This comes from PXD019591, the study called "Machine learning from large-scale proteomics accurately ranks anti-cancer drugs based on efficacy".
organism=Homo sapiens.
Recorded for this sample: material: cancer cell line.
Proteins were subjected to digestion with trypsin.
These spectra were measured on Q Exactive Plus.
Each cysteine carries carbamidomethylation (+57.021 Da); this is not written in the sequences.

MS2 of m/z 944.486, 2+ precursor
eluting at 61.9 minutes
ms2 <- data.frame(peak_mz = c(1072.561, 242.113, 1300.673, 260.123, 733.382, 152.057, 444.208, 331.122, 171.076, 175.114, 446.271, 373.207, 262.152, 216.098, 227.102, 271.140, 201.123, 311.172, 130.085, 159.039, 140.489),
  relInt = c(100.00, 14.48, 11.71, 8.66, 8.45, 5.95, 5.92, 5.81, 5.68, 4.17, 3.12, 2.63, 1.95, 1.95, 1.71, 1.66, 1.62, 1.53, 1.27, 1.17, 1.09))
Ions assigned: 262.152 (y2) | 446.271 (y4) | 733.382 (y7) | 1072.561 (y10) | 1300.673 (y12) | 260.123 (b3) | 373.207 (b4) | 171.076 (b2-18) | 242.113 (b3-18) | 201.123 (internal-LS) | 216.098 (internal-SQ) | 227.102 (internal-PE) | 331.122 (internal-SQD) | 444.208 (internal-LSQD)
First choice: STALSQDIPEIASEALSR, probability 0.90
Modifications: none; Chemical formula: C79H134N22O31; Monoisotopic mass: 1886.9585 Da; Backbone bonds with an ion: 7 of 17; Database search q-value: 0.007; Protein: Enhancer of mRNA-decapping protein 4 (EDC4, Q6P2E9); Position in protein: 737-754; Organism: Homo sapiens; Precursor neutral mass: 1886.957 Da; Specificity: one end was not made by the enzyme